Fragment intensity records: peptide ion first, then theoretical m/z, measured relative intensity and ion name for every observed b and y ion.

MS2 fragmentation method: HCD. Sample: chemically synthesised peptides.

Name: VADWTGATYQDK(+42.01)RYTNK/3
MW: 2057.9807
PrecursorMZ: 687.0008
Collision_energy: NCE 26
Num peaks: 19
147.113 10 y1
171.113 170 b2
261.156 10 y2
286.140 130 b3
362.203 10 y3
472.219 10 b4
573.267 10 b5
629.315 40 y9²⁺
679.839 70 y10²⁺
715.357 60 y11²⁺
743.868 549 y12²⁺
794.392 709 y13²⁺
851.473 80 y6
887.431 360 y14²⁺
944.945 999 y15²⁺
956.945 20 b16²⁺
966.500 10 y7
980.463 440 y16²⁺
1257.622 10 y9

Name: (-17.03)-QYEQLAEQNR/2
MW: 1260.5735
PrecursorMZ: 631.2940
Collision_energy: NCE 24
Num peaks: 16
175.119 40 y1
275.103 110 b2
289.162 120 y2
365.696 10 y6²⁺
404.145 220 b3
417.220 260 y3
429.725 90 y7²⁺
494.246 30 y8²⁺
532.204 619 b4
546.263 519 y4
617.300 999 y5
645.288 410 b5
716.325 140 b6
730.384 350 y6
845.368 20 b7
858.443 80 y7

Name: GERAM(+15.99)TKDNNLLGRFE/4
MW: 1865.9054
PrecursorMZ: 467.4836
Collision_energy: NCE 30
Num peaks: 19
148.060 50 y1
187.071 10 b2
281.126 10 b5²⁺
295.129 40 y2
311.171 40 y5²⁺
343.172 30 b3
378.505 20 b10³⁺
414.210 20 b4
451.230 20 y3
453.211 20 b8²⁺
508.251 999 y4
510.232 170 b9²⁺
561.245 70 b5
567.254 480 b10²⁺
621.336 759 y5
623.796 60 b11²⁺
662.293 60 b6
734.420 20 y6
790.388 10 b7

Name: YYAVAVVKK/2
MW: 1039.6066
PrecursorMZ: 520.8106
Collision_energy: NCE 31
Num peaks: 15
147.113 320 y1
275.208 160 y2
327.134 390 b2
357.747 20 y7²⁺
374.276 90 y3
398.171 200 b3
439.279 80 y8²⁺
473.345 80 y4
497.239 20 b4
544.382 280 y5
568.277 20 b5
643.450 240 y6
667.345 50 b6
714.487 999 y7
877.551 200 y8

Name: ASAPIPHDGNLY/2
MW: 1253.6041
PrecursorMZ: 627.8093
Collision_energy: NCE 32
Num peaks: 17
159.076 100 b2
182.081 310 y1
230.114 10 b3
295.165 80 y2
327.166 50 b4
440.250 20 b5
513.256 130 y9²⁺
581.257 10 y5
674.362 10 b7
718.315 100 y6
815.368 999 y7
846.410 20 b9
928.452 70 y8
960.453 160 b10
1025.505 290 y9
1073.537 60 b11
1096.542 40 y10

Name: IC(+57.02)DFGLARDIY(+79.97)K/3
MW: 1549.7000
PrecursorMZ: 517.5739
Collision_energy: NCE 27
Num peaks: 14
147.113 20 y1
274.122 90 b2
389.149 20 b3
390.142 40 y2
423.199 10 y6²⁺
479.742 10 y7²⁺
503.227 30 y3
508.252 60 y8²⁺
581.786 210 y9²⁺
639.300 739 y10²⁺
719.315 999 y11²⁺
845.392 20 y6
1015.497 20 y8
1048.488 20 b9

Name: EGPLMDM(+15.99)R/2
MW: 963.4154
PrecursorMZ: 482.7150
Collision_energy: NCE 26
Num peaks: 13
175.119 50 y1
187.071 30 b2
284.124 30 b3
284.615 10 y4²⁺
322.154 400 y2
389.683 799 y6²⁺
397.208 20 b4
418.194 110 y7²⁺
437.181 719 y3
568.222 999 y4
681.306 260 y5
778.359 80 y6
835.380 20 y7

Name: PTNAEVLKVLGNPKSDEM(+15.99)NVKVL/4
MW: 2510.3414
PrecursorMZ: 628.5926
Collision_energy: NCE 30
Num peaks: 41
132.102 333 y1
199.108 444 b2
231.170 629 y2
313.151 148 b3
359.265 407 y3
384.188 185 b4
476.777 259 b9²⁺
513.230 444 b5
533.319 74 b10²⁺
555.305 111 b16³⁺
572.377 37 y5
596.329 999 y16³⁺
598.320 148 b17³⁺
612.299 555 b6
618.851 111 b12²⁺
634.024 74 y17³⁺
638.334 222 y11²⁺
647.331 333 b18³⁺
667.047 37 y18³⁺
667.377 111 b13²⁺
685.346 518 b19³⁺
695.356 74 y12²⁺
718.368 148 b20³⁺
719.412 111 y6
723.867 333 y13²⁺
725.383 370 b7
733.740 74 y20³⁺
761.067 74 b21³⁺
771.754 370 y21³⁺
780.409 407 y14²⁺
805.437 407 y22³⁺
829.943 333 y15²⁺
848.455 74 y7
853.478 111 b8
893.990 222 y16²⁺
950.532 74 y17²⁺
952.546 74 b9
970.493 148 b18²⁺
1027.515 185 b19²⁺
1050.514 185 y9
1077.049 111 b20²⁺

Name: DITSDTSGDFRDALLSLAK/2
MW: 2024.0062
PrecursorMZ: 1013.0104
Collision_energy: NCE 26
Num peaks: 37
147.113 220 y1
218.150 420 y2
229.118 100 b2
330.166 90 b3
331.234 190 y3
418.266 480 y4
531.350 180 y5
532.225 70 b5
567.338 70 y10²⁺
633.273 120 b6
644.434 30 y6
691.297 140 b13²⁺
696.878 30 y13²⁺
715.471 240 y7
720.305 30 b7
747.402 999 y14²⁺
804.381 200 b15²⁺
847.897 260 b16²⁺
848.431 230 y16²⁺
892.353 280 b9
898.955 380 y17²⁺
904.439 70 b17²⁺
939.958 210 b18²⁺
955.497 849 y18²⁺
1133.668 480 y10
1195.523 30 b11
1248.695 30 y11
1305.716 30 y12
1310.550 180 b12
1381.587 80 b13
1392.748 20 y13
1493.796 40 y14
1494.671 160 b14
1607.755 220 b15
1694.787 70 b16
1807.871 90 b17
1878.908 90 b18

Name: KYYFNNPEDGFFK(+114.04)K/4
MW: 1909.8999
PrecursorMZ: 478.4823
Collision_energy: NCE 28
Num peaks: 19
147.113 110 y1
268.663 20 y3²⁺
292.166 60 b2
361.182 210 y8³⁺
389.251 240 y2
415.695 30 b6²⁺
428.222 20 y6²⁺
437.211 50 y10³⁺
455.229 410 b3
536.319 270 y3
541.269 999 y8²⁺
602.297 350 b4
683.388 50 y4
716.340 240 b5
740.409 80 y5
830.383 90 b6
855.436 200 y6
984.479 120 y7
1081.531 30 y8

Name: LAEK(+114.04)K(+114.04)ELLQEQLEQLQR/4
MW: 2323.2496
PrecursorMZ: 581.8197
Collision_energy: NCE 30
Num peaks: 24
175.119 180 y1
185.128 220 b2
303.178 300 y2
314.171 50 b3
416.262 490 y3
464.248 30 b6²⁺
470.924 50 b10³⁺
520.790 60 b7²⁺
544.320 999 y4
556.309 80 b4
577.332 100 b8²⁺
641.362 220 b9²⁺
673.363 669 y5
699.391 60 y11²⁺
705.883 230 b10²⁺
769.912 290 b11²⁺
786.447 280 y6
798.447 40 b5
826.454 120 b12²⁺
927.489 70 b6
1040.573 130 b7
1043.548 40 y8
1153.658 110 b8
1281.716 40 b9